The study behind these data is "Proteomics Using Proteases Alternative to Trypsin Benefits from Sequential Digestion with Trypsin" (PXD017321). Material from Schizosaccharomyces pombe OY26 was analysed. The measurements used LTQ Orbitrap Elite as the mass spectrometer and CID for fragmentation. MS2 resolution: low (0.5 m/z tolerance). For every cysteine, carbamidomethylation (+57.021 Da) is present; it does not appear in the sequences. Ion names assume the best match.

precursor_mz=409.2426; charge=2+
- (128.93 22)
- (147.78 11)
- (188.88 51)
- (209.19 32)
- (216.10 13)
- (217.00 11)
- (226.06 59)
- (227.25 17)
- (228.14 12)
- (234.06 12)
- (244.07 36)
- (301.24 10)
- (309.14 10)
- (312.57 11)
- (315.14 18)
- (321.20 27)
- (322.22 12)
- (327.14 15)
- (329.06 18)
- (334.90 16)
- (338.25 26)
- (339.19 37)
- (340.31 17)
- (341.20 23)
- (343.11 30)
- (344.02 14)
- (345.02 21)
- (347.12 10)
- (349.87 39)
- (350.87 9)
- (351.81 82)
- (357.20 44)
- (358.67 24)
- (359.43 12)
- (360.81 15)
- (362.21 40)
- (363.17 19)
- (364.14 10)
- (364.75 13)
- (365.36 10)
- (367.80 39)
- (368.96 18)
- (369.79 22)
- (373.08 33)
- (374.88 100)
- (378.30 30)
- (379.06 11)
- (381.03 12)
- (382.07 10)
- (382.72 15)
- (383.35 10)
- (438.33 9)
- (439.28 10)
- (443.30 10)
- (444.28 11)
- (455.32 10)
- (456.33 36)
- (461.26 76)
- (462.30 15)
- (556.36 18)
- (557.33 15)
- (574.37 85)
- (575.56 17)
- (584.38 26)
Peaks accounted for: 216.10: a2 or y2-18, 226.06: b2-18, 234.06: y2, 244.07: b2, 339.19: b3-18, 349.87: b6^2+, 351.81: y6^2+, 357.20: b3, 362.21: y3, 439.28: b4-17, 443.30: y4-18, 444.28: y4-17, 456.33: b4, 461.26: y4, 462.30: y4 M+1, 556.36: y5-18 or a5, 574.37: y5, 575.56: y5 M+1, 584.38: b5
Candidate: DKLVKNT (0.99)
Modifications: none
Formula: C35H64N10O12
Precursor mass error: +0.2 ppm
Bonds covered: 6 of 6
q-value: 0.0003
Taxon: Schizosaccharomyces pombe
Observed mass: 816.471 Da
Stretches of unproven order: none